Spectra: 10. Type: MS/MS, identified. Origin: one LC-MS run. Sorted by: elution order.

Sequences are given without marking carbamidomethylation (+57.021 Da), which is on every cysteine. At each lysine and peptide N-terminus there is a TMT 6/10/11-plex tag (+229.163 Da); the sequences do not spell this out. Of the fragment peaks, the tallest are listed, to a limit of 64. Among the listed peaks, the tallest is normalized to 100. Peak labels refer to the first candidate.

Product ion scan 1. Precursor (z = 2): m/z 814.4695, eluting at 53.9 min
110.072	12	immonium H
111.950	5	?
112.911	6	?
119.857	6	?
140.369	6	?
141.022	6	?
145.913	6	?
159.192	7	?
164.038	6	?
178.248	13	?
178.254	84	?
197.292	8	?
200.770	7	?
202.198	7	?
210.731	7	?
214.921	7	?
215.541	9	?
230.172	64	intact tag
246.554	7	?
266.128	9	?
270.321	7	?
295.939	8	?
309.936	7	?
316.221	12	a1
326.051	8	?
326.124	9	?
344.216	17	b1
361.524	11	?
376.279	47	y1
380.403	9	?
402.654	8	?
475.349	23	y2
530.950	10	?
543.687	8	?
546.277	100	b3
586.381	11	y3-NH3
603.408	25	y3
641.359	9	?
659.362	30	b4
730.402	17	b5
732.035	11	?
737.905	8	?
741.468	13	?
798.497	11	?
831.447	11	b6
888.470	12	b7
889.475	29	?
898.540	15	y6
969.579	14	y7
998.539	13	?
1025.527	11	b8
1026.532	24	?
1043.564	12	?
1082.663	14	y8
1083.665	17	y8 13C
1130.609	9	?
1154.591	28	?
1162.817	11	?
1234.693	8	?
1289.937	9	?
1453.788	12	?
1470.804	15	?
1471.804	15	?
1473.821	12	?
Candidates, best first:
#1 NSDIATGHQVK | confident
PTMs: only the fixed ones; Molecular formula: C64[13C]8H120N18[15N]2O22; Bond coverage: 9 of 10; Organism: Desulfitobacterium hafniense

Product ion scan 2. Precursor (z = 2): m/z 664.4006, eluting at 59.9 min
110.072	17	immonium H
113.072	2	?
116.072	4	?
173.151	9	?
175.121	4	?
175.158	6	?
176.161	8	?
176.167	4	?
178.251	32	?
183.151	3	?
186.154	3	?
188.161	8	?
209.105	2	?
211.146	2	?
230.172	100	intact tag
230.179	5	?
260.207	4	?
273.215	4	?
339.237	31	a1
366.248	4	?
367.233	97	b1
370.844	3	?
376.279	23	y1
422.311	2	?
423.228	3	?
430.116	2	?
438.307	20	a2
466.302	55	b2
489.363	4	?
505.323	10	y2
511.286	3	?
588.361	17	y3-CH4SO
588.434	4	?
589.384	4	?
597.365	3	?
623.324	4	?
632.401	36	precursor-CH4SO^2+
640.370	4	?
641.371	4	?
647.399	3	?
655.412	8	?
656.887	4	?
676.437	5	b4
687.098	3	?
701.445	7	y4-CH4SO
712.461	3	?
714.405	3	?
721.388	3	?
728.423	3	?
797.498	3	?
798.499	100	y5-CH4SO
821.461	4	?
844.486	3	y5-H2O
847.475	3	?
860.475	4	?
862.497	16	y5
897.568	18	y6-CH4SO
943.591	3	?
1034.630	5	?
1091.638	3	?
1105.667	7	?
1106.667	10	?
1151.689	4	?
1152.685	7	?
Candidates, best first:
#1 HVPLM(ox)EK | confident
PTMs: oxidation on M5; Molecular formula: C54[13C]8H104N12[15N]2O15S; Bond coverage: 5 of 6; Organism: Desulfitobacterium hafniense

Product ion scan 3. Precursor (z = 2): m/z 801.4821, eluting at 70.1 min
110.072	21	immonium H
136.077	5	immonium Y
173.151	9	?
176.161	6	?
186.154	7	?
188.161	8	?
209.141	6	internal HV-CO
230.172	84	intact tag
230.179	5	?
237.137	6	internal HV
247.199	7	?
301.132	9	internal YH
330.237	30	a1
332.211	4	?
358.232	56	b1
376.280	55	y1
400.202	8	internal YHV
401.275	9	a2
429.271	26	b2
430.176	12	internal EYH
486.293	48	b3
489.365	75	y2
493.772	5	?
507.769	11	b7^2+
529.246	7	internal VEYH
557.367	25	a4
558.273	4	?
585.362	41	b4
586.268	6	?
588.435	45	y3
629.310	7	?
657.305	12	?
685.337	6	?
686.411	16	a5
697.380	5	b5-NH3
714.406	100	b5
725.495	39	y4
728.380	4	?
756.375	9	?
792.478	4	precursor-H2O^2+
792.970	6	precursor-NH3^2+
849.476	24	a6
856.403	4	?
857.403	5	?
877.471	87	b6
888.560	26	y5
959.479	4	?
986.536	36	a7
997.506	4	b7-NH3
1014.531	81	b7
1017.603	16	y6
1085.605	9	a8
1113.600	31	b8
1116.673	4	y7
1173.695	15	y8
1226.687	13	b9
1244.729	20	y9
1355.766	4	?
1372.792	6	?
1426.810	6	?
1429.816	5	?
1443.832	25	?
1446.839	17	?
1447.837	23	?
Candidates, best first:
#1 QAGVEYHVLK | confident
PTMs: only the fixed ones; Molecular formula: C68[13C]8H122N16[15N]2O19; Bond coverage: 9 of 9; Organism: Desulfitobacterium hafniense

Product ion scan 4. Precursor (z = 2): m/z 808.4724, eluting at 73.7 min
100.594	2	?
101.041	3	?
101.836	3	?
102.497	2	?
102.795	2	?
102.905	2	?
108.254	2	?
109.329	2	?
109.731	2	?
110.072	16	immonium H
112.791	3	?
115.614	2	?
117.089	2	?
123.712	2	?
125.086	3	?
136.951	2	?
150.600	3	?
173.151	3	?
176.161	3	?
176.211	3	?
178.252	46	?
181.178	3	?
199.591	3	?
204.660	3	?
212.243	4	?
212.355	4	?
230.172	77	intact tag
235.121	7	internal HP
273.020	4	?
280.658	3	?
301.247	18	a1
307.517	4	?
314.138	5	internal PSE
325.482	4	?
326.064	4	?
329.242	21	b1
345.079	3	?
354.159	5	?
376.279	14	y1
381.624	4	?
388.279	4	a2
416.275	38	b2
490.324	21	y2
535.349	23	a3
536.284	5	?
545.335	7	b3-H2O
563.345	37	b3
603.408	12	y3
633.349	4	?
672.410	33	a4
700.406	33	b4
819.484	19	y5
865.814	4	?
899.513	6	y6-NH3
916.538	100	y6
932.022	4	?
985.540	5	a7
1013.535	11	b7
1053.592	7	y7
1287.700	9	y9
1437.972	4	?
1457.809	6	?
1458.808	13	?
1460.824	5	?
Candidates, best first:
#1 VSFHPSEINK | confident
PTMs: only the fixed ones; Molecular formula: C68[13C]8H120N16[15N]2O20; Bond coverage: 8 of 9; Organism: Desulfitobacterium hafniense

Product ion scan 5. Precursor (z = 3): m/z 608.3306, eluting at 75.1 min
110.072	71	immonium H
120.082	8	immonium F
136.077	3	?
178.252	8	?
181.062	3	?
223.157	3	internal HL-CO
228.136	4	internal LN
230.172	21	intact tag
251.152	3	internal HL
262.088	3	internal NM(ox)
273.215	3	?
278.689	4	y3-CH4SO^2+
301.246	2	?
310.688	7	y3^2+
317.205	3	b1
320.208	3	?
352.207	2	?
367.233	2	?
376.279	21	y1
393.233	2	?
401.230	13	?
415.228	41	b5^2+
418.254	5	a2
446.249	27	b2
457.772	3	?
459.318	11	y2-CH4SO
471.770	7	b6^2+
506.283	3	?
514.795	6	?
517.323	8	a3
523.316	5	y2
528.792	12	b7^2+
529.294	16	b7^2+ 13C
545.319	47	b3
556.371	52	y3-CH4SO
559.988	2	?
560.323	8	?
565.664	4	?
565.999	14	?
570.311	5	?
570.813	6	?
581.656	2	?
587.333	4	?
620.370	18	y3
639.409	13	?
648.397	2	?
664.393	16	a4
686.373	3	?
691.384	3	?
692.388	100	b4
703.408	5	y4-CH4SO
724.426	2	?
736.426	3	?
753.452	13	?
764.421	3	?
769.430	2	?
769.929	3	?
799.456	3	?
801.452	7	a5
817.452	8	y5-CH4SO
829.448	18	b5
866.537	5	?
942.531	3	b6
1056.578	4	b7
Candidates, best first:
#1 SEVFHLNM(ox)PM(ox)K | confident
PTMs: oxidation on M8 and oxidation on M10; Molecular formula: C75[13C]8H133N17[15N]2O22S2; Bond coverage: 10 of 10; Organism: Desulfitobacterium hafniense

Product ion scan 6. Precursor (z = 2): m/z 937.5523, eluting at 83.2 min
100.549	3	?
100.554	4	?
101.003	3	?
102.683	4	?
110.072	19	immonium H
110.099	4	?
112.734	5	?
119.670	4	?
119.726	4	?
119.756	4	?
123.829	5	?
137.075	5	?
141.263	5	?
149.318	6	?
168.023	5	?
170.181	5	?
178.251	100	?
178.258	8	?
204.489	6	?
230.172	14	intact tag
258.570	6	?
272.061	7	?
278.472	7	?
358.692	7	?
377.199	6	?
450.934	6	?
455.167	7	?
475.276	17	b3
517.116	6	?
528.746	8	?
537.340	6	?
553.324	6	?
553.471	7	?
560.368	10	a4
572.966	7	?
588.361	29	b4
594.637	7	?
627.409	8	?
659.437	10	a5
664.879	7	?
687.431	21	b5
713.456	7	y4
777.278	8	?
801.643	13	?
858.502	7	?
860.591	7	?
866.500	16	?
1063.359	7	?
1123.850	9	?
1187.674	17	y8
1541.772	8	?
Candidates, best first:
#1 GSTLVPVDYTHVK | probable
PTMs: only the fixed ones; Molecular formula: C80[13C]8H142N18[15N]2O24; Bond coverage: 4 of 12; Organism: Desulfitobacterium hafniense

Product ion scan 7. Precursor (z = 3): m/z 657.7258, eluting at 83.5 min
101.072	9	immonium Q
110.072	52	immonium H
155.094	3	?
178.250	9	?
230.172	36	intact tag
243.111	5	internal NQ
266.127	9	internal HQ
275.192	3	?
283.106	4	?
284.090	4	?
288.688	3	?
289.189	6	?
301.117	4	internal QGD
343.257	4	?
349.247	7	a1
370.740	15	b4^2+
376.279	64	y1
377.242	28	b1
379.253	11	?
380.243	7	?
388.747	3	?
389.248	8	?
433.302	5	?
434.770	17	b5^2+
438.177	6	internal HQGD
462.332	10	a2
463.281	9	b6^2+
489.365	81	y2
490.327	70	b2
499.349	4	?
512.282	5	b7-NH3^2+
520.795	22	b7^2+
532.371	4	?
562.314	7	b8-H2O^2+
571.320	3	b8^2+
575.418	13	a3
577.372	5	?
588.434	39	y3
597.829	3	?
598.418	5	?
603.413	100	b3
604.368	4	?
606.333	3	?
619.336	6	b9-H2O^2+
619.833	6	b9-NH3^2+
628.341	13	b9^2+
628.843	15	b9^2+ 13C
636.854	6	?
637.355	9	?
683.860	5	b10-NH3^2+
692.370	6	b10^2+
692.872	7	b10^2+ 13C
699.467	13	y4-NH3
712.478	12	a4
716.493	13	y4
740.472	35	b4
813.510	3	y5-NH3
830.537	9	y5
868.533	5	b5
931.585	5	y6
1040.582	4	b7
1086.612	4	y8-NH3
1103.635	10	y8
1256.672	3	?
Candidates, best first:
#1 FLIHQGDTNQVIK | confident
PTMs: only the fixed ones; Molecular formula: C84[13C]8H149N21[15N]2O24; Bond coverage: 12 of 12; Organism: Desulfitobacterium hafniense

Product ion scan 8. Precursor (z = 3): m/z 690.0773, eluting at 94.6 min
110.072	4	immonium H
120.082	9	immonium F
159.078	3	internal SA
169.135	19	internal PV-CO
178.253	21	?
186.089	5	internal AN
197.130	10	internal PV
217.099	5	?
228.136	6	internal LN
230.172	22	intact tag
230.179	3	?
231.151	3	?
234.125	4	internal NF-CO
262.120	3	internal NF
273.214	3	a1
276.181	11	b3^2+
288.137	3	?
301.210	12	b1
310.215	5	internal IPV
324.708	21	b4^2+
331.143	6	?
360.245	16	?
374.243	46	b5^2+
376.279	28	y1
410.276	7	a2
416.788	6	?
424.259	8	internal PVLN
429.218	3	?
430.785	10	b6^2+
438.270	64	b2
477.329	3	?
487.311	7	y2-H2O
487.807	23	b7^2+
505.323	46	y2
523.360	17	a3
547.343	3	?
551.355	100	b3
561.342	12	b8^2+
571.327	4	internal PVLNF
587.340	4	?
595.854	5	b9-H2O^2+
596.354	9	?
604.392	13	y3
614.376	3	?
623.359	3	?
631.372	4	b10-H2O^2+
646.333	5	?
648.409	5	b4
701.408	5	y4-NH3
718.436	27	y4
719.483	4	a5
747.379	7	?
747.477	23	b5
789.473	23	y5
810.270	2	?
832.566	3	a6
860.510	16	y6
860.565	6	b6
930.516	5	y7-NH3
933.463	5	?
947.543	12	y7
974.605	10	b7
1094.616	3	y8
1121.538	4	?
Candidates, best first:
#1 AHIPVLNFSAANVEK | confident
PTMs: only the fixed ones; Molecular formula: C89[13C]8H156N22[15N]2O25; Bond coverage: 14 of 14; Organism: Desulfitobacterium hafniense

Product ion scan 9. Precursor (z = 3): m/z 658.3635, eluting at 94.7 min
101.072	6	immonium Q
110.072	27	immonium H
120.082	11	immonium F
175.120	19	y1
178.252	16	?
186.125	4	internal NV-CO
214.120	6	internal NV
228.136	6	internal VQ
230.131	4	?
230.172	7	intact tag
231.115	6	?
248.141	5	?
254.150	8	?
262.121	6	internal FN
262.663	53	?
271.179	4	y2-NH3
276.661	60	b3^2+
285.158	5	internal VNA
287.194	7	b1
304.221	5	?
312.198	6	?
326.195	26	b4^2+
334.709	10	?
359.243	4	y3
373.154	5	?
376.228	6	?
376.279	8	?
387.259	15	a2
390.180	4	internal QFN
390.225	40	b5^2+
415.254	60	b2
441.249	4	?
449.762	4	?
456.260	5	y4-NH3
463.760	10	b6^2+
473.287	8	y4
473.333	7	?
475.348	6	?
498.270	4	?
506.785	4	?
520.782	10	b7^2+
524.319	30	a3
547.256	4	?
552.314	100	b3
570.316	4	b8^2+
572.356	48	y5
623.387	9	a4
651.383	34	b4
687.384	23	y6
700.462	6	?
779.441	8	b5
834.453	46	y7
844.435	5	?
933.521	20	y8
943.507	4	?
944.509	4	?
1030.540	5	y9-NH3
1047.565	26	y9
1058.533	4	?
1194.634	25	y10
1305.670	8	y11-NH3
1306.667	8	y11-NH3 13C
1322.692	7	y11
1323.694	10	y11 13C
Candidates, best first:
#1 GQHVQFNVFDVNALR | confident
PTMs: only the fixed ones; Molecular formula: C86[13C]4H138N25[15N]O24; Bond coverage: 13 of 14; Organism: Desulfitobacterium hafniense

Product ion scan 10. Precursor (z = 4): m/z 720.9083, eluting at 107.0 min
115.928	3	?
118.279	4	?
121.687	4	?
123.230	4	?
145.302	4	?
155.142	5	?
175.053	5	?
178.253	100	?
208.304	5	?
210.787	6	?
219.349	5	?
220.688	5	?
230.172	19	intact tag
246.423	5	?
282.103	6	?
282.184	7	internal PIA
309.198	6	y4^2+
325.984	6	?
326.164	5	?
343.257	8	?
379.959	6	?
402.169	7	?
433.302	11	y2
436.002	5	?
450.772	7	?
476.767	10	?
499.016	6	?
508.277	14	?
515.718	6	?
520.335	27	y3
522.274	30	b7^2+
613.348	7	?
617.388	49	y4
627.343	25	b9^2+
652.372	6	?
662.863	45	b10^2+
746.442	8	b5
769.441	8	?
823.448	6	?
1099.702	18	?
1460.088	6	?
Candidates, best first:
#1 FQLAGHCPIALVGGGTGLIGDPSGK | probable
PTMs: only the fixed ones; Molecular formula: C123[13C]8H212N32[15N]2O36S; Bond coverage: 7 of 24; Organism: Desulfitobacterium hafniense

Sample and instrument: The sample was taken from Desulfitobacterium hafniense DCB-2. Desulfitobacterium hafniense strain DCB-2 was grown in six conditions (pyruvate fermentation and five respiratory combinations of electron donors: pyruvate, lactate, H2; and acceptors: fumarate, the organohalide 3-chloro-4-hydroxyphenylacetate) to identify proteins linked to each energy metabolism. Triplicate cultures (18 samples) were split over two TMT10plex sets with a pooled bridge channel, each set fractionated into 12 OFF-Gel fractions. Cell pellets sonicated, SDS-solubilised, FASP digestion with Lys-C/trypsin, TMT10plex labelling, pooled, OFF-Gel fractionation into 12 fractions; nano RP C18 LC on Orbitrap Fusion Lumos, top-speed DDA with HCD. The sample: strain: DCB-2; material: cells; extract: OFF-Gel peptide fraction; fraction: 09. The digesting enzyme was trypsin. Spectra from Orbitrap Fusion Lumos, fragmentation method HCD.